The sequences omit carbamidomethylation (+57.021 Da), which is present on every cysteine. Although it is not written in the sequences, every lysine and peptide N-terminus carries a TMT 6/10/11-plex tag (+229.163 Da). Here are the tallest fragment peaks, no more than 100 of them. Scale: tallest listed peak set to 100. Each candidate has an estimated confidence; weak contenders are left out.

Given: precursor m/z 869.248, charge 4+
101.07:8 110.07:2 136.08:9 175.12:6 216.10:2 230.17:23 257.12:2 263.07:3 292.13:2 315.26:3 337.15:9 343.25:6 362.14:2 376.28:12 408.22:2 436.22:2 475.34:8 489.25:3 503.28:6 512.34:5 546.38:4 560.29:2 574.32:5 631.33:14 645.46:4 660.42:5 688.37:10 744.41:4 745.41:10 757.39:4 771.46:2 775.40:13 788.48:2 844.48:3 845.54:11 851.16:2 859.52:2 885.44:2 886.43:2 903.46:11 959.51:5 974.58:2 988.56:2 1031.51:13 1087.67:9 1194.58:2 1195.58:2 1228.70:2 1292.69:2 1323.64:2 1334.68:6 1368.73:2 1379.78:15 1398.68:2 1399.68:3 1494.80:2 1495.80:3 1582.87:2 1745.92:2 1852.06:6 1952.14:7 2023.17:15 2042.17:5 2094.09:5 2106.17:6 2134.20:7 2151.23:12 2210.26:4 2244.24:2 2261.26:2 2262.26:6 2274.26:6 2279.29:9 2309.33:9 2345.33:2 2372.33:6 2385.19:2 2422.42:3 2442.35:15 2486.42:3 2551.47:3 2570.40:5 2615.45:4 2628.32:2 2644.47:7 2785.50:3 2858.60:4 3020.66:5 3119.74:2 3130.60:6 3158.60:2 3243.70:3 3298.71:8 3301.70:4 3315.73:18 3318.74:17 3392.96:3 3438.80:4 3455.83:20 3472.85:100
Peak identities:
m/z 376.28: y1
m/z 475.34: y2
m/z 546.38: y3
m/z 660.42: y4
m/z 788.48: y5
m/z 859.52: y6
m/z 988.56: y7
m/z 1292.69: b7
m/z 2106.17: b12
m/z 2274.26: b14
m/z 2486.42: b16
m/z 2615.45: b17
m/z 771.46: y5-NH3
m/z 2279.29: y17-H2O
m/z 1228.70: b7-CH4SO
m/z 2042.17: b12-CH4SO
m/z 2210.26: b14-CH4SO
m/z 2309.33: b15-CH4SO
m/z 2422.42: b16-CH4SO
m/z 2551.47: b17-CH4SO
m/z 101.07: immonium Q
m/z 230.17: tag ion
Match: QM[+15.9949]SVKEDLDKVEPAVIEAQNAVK, fairly confident, 90%
Mods: oxidation on M2
Formula: C141[13C]16H265N33[15N]4O47S
Bonds covered: 10 of 22
Species: Homo sapiens
Measured neutral mass: 3472.963 Da
Residues whose order the peaks leave open: Q1-D7, L8-E12, P13-A14, V15-I16

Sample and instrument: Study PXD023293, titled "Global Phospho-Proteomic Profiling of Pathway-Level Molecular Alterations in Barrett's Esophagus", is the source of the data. The sample was prepared from Homo sapiens. Protease: trypsin. Instrument | Q Exactive HF-X. Note that fragments of known charge are reported as if singly charged.